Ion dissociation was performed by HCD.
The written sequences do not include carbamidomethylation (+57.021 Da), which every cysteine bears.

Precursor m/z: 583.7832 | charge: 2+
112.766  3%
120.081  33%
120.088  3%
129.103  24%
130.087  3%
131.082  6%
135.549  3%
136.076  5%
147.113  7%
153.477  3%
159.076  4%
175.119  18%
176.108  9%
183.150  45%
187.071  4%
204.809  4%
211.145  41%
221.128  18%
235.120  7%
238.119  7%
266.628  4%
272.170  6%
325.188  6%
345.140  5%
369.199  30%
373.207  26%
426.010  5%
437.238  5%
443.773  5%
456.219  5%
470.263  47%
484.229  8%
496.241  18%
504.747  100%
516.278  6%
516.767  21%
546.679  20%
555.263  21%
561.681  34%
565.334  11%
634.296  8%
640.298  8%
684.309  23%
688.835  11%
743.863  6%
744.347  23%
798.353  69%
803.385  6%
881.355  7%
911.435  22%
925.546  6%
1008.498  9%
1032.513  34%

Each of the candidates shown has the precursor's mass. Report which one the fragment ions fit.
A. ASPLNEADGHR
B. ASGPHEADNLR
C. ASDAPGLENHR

Option A. b and y ion matches: 11 for A, 4 for B and 6 for C.

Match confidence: secure, 99%
Fragment matches:
m/z 131.082: a2
m/z 159.076: b2
m/z 175.119: y1
m/z 238.119: b3-H2O
m/z 325.188: internal-PLN
m/z 369.199: y3
m/z 456.219: y8 2+
m/z 484.229: y4
m/z 496.241: y9-NH3 2+
m/z 504.747: y9 2+
m/z 555.263: y5
m/z 640.298: internal-PLNEAD
m/z 684.309: y6
m/z 798.353: b8
m/z 911.435: y8
m/z 1008.498: y9